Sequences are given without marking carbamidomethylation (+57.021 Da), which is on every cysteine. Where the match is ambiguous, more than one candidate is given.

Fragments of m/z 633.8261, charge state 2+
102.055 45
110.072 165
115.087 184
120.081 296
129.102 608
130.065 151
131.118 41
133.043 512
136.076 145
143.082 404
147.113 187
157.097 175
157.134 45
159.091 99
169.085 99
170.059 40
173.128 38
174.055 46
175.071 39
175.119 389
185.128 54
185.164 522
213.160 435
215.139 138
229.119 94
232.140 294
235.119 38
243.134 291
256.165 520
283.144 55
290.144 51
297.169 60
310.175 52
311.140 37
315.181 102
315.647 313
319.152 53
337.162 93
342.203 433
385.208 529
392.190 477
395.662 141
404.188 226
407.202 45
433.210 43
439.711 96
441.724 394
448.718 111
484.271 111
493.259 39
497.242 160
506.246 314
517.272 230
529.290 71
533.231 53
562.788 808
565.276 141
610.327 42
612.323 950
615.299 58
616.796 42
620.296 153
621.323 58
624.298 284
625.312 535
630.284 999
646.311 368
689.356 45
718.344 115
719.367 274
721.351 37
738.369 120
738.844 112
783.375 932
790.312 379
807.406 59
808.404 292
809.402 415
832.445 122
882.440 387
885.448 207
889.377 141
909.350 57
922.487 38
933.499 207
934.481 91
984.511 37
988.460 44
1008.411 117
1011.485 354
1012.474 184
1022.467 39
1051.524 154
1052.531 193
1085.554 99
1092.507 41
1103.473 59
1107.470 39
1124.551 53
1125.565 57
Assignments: 783.375 [y6], 562.788 [y9^2+], 625.312 [precursor-17^2+], 385.208 [b3], 256.165 [b2], 392.190 [y6^2+], 342.203 [int. LEV], 143.082 [b1], 441.724 [y7^2+], 175.119 [y1], 882.440 [y7], 646.311 [y5], 1011.485 [y8], 506.246 [y8^2+], 517.272 [y4], 115.087 [a1], 110.072 [immonium H], 497.242 [y8-18^2+], 484.271 [b4], 290.144 [y2], 102.055 [immonium E], 433.210 [y7-17^2+]
Peptide matches: {"(carb)-VLEVHENLDR": "99%"}
Modifications: carbamylation on the N-terminus
Formula: C53H87N17O19
Precursor error: +1.0 ppm
Share of listed intensity explained: 39%
From protein: Coiled-coil domain-containing protein 85C (CCDC85C, A6NKD9)
Residues: 358-367
Protein's organism: Homo sapiens
Observed mass: 1265.638 Da
Residues the ladder does not order: N7-L8

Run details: Organism of origin: Homo sapiens. Conditions of this sample: strain: U2OS; extract: His10-SUMO-2 conjugate purification (denaturing). The digesting enzyme was trypsin. The data were collected using HCD fragmentation.